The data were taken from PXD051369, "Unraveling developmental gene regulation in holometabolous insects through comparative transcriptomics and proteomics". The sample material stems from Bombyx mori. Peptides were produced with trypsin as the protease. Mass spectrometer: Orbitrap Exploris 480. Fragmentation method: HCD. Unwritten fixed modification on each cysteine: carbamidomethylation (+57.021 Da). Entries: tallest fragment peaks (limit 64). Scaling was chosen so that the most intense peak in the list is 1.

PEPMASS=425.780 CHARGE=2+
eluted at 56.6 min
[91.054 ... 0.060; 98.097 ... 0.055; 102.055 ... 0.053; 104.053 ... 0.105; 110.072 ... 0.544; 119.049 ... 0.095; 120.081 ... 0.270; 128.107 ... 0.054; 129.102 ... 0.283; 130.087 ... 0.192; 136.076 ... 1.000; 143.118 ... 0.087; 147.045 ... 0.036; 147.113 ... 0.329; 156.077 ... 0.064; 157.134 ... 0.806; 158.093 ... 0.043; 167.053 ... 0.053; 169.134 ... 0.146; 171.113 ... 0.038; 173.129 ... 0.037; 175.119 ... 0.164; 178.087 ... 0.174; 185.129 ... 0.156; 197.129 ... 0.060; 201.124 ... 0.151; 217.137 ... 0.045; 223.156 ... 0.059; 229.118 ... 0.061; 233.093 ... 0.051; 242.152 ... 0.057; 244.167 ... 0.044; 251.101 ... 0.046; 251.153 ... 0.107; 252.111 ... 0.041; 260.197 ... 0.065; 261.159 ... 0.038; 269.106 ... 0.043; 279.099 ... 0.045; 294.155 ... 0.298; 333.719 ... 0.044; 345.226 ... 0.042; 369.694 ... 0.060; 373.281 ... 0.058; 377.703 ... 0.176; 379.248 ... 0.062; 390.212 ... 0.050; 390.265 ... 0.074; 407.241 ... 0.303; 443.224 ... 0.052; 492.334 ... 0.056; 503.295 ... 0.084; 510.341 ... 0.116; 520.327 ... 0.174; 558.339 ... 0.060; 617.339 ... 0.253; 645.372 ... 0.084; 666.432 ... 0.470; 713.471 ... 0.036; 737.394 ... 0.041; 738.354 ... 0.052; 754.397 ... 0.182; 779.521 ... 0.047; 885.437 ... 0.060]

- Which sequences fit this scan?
  ALGVHLLK
Assignment confidence: confident

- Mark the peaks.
  157.134,a2
110.072,Imm-H
666.432,y6
147.113,y1
407.241,LGVH internal
294.155,GVH internal
129.102,y1-H2O
130.087,y1-NH3
185.129,b2
510.341,y4
390.265,y7 2+
260.197,y2
373.281,y3
242.152,b3
492.334,y4-H2O
779.521,y7
333.719,y6 2+
Apparently also in the isolation window: YDLMHNINTR, 3+, precursor 426.21. Ions: y1 175.119, b2 279.099, y3 390.212, y4 503.295, y5 617.339, y6 754.397, y7 885.437